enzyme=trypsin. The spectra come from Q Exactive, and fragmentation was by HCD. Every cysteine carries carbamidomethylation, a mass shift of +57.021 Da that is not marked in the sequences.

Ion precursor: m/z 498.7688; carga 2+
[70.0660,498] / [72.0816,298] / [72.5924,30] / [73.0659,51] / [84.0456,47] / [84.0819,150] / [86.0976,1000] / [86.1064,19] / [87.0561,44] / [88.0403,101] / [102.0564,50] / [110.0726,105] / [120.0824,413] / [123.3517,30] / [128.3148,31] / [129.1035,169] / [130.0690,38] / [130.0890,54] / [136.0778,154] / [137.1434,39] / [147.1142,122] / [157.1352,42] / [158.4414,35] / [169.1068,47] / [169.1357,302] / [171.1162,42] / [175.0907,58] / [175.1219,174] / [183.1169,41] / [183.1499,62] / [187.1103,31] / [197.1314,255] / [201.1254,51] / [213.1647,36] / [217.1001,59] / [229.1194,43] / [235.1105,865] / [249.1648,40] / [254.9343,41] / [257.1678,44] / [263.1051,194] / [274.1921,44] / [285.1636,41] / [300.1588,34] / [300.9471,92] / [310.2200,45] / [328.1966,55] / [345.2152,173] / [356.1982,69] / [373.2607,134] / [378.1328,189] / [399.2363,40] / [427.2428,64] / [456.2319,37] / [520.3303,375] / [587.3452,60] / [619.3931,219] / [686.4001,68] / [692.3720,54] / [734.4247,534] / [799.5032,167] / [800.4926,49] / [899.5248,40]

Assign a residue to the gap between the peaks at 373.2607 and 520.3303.
The match is phenylalanine (F): gap 147.0696, residue mass 147.0684.

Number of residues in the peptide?
Length: 8 residues.

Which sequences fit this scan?
DFDVFVVR (0.99)

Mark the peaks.
72.0816: Imm-V; 88.0403: a(1); 120.0824: Imm-F; 175.1219: y(1); 235.1105: a(2); 257.1678: y(2)-17; 263.1051: b(2); 274.1921: y(2); 373.2607: y(3); 378.1328: b(3); 520.3303: y(4); 619.3931: y(5); 734.4247: y(6)

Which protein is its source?
NADH dehydrogenase [ubiquinone] flavoprotein 1, mitochondrial (NDUFV1, P49821), residues 192 to 199.

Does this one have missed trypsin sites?
Zero missed sites.